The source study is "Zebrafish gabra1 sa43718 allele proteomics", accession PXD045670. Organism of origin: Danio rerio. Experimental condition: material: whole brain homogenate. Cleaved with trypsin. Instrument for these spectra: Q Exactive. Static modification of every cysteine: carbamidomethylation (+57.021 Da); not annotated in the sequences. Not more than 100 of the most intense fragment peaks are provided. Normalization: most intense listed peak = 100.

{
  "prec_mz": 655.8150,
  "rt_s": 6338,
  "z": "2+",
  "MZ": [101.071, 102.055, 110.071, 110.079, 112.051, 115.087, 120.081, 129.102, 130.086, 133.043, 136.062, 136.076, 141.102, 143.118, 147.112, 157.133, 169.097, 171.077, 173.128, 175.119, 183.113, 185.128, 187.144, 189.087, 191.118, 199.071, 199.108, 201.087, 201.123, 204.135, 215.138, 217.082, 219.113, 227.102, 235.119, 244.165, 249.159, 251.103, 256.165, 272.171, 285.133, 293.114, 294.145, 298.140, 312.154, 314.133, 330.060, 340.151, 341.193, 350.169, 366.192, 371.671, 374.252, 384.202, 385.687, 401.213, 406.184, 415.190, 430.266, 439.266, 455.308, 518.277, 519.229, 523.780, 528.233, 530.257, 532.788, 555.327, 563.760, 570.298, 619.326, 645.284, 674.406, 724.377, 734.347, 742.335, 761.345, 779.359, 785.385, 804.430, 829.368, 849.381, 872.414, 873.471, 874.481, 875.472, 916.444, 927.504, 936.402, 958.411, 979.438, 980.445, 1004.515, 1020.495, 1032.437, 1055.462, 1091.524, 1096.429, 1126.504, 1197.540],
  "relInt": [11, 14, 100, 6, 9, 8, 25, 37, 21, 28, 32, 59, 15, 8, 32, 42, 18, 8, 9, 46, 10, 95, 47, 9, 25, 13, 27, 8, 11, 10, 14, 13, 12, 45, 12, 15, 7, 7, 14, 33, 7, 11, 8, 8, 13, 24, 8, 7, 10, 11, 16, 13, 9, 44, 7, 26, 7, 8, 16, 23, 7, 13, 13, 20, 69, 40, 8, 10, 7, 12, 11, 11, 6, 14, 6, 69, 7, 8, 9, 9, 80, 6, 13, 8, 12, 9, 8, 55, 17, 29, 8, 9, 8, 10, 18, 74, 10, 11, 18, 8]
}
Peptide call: IAAPESPDEPER
Assignment confidence: confident
Other possibilities: none
Elemental formula: C55H87N15O22
Theoretical neutral mass: 1309.6150 Da
Precursor mass error: +0.3 ppm
Share of listed intensity explained: 36%
Bond coverage: 10 of 11
Protein: Uncharacterized protein isoform X1 (igf2bp2b, A0AC58J3M9)
Protein's organism: Danio rerio
Measured neutral mass: 1309.615 Da
Residues the ladder does not order: P10-E11
Ion assignments: 102.06 [imm. E], 157.13 [a2], 175.12 [y1], 185.13 [b2], 256.17 [b3], 298.14 [APE internal], 314.13 [PES internal], 371.67 [y6²⁺], 401.21 [y3], 406.18 [y7-H2O²⁺], 415.19 [y7²⁺], 519.23 [y9-H2O²⁺], 528.23 [y9²⁺], 530.26 [y4], 563.76 [y10²⁺], 645.28 [y5], 742.34 [y6], 829.37 [y7], 958.41 [y8], 1055.46 [y9], 1126.50 [y10], 1197.54 [y11]